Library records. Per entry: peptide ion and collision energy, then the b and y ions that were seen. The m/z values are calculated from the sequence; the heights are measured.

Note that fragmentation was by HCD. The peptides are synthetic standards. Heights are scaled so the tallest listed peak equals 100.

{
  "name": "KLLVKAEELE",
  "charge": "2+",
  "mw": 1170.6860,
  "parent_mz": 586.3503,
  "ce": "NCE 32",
  "peak_list": {"148.060": [100, "y1"],"242.186": [41, "b2"],"261.145": [81, "y2"],"355.270": [33, "b3"],"390.187": [7, "y3"],"454.339": [59, "b4"],"456.282": [30, "b8^2"],"512.824": [41, "b9^2"],"582.434": [19, "b5"],"653.471": [7, "b6"],"718.362": [52, "y6"],"782.513": [15, "b7"],"817.430": [44, "y7"],"911.556": [48, "b8"],"930.514": [81, "y8"],"1024.640": [22, "b9"],"1043.598": [41, "y9"]}
}

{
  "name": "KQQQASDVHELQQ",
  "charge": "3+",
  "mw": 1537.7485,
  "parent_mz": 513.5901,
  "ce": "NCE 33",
  "peak_list": {"147.076": [82, "y1"],"193.113": [1, "b3^2"],"275.135": [1, "y2"],"292.661": [4, "b5^2"],"327.664": [2, "y5^2"],"336.177": [1, "b6^2"],"385.219": [8, "b3"],"511.754": [42, "b9^2"],"513.278": [28, "b4"],"576.276": [100, "b10^2"],"584.315": [6, "b5"],"632.818": [43, "b11^2"],"654.321": [2, "y5"],"671.347": [6, "b6"],"696.847": [27, "b12^2"],"786.374": [12, "b7"],"868.416": [3, "y7"],"885.442": [12, "b8"],"1022.501": [2, "b9"]}
}

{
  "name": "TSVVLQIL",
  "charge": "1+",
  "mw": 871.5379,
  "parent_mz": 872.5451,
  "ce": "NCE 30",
  "peak_list": {"132.102": [18, "y1"],"189.087": [9, "b2"],"245.186": [10, "y2"],"288.155": [74, "b3"],"373.245": [17, "y3"],"387.224": [100, "b4"],"486.329": [7, "y4"],"500.308": [46, "b5"],"585.397": [3, "y5"],"628.366": [33, "b6"],"741.451": [18, "b7"]}
}

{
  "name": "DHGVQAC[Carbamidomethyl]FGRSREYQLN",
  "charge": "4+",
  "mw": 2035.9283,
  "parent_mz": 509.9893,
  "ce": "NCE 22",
  "peak_list": {"133.061": [29, "y1"],"246.145": [3, "y2"],"253.093": [4, "b2"],"269.124": [4, "b5^2"],"304.643": [3, "b6^2"],"384.658": [2, "b7^2"],"409.183": [4, "b4"],"477.226": [1, "y11^3"],"537.242": [4, "b5"],"555.251": [2, "b14^3"],"561.786": [2, "y9^2"],"597.938": [55, "b15^3"],"608.279": [3, "b6"],"635.320": [8, "y10^2"],"635.632": [100, "b16^3"],"715.336": [4, "y11^2"],"750.854": [4, "y12^2"],"896.403": [3, "b15^2"]}
}

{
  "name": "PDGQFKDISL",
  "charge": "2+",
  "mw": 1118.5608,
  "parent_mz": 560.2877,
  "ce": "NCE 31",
  "peak_list": {"132.102": [42, "y1"],"213.087": [100, "b2"],"219.134": [84, "y2"],"270.108": [17, "b3"],"394.682": [50, "b7^2"],"398.167": [31, "b4"],"451.224": [9, "b8^2"],"494.740": [15, "b9^2"],"545.235": [23, "b5"],"575.340": [27, "y5"],"673.330": [20, "b6"],"722.408": [25, "y6"],"788.357": [45, "b7"],"901.441": [33, "b8"],"907.488": [61, "y8"],"988.473": [19, "b9"],"1022.515": [66, "y9"]}
}

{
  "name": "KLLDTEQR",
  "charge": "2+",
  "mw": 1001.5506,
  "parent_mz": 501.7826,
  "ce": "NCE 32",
  "peak_list": {"175.119": [12, "y1"],"242.186": [8, "b2"],"303.178": [19, "y2"],"355.270": [5, "b3"],"432.220": [3, "y3"],"470.297": [3, "b4"],"533.268": [31, "y4"],"648.295": [36, "y5"],"700.388": [4, "b6"],"761.379": [100, "y6"],"828.446": [2, "b7"],"874.463": [62, "y7"]}
}

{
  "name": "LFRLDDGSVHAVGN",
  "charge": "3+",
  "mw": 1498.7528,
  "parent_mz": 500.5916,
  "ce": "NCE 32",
  "peak_list": {"133.061": [52, "y1"],"190.082": [23, "y2"],"209.134": [1, "b3^2"],"261.160": [2, "b2"],"289.151": [2, "y3"],"323.190": [3, "b5^2"],"360.188": [2, "y4"],"380.703": [4, "b6^2"],"417.261": [5, "b3"],"452.730": [2, "b8^2"],"497.247": [5, "y5"],"502.264": [1, "b9^2"],"530.345": [1, "b4"],"570.793": [100, "b10^2"],"596.315": [4, "y6"],"606.312": [61, "b11^2"],"620.307": [5, "y12^2"],"645.372": [8, "b5"],"655.846": [11, "b12^2"],"683.347": [2, "y7"],"684.357": [16, "b13^2"],"693.842": [11, "y13^2"],"740.369": [2, "y8"],"760.399": [11, "b6"],"817.420": [5, "b7"],"904.452": [7, "b8"],"1003.521": [36, "b9"]}
}

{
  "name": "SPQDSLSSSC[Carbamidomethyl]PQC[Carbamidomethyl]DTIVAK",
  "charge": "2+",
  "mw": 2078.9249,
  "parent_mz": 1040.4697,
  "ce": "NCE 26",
  "peak_list": {"147.113": [10, "y1"],"185.092": [4, "b2"],"218.150": [30, "y2"],"313.151": [3, "b3"],"317.218": [31, "y3"],"428.178": [24, "b4"],"430.302": [7, "y4"],"515.210": [17, "b5"],"531.350": [12, "y5"],"628.294": [30, "b6"],"646.377": [7, "y6"],"715.326": [23, "b7"],"802.358": [9, "b8"],"806.408": [8, "y7"],"889.390": [10, "b9"],"934.466": [2, "y8"],"948.427": [14, "y17^2"],"996.954": [12, "y18^2"],"1031.519": [100, "y9"],"1049.420": [24, "b10"],"1191.550": [29, "y10"],"1274.532": [4, "b12"],"1278.582": [25, "y11"],"1365.614": [28, "y12"],"1452.646": [33, "y13"],"1549.589": [2, "b14"],"1565.730": [6, "y14"],"1652.762": [4, "y15"],"1763.721": [2, "b16"],"1767.789": [3, "y16"],"1862.790": [2, "b17"]}
}

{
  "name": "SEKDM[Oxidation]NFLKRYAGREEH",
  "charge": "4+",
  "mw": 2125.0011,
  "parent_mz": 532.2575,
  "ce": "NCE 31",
  "peak_list": {"156.077": [29, "y1"],"217.082": [29, "b2"],"460.204": [10, "b4"],"507.264": [5, "y12^3"],"556.275": [19, "y13^3"],"573.294": [48, "y9^2"],"594.618": [48, "y14^3"],"629.836": [33, "y10^2"],"637.316": [100, "y15^3"],"657.651": [10, "b16^3"],"680.330": [10, "y16^3"],"703.370": [10, "y11^2"],"760.392": [10, "y12^2"]}
}

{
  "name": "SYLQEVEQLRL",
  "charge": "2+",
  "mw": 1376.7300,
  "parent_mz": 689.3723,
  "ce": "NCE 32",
  "peak_list": {"251.103": [75, "b2"],"288.203": [20, "y2"],"364.187": [19, "b3"],"401.287": [11, "y3"],"492.245": [5, "b4"],"507.783": [3, "y8^2"],"529.346": [21, "y4"],"564.325": [3, "y9^2"],"621.288": [9, "b5"],"658.388": [54, "y5"],"720.356": [2, "b6"],"757.457": [61, "y6"],"886.499": [100, "y7"],"1014.558": [91, "y8"],"1127.642": [44, "y9"]}
}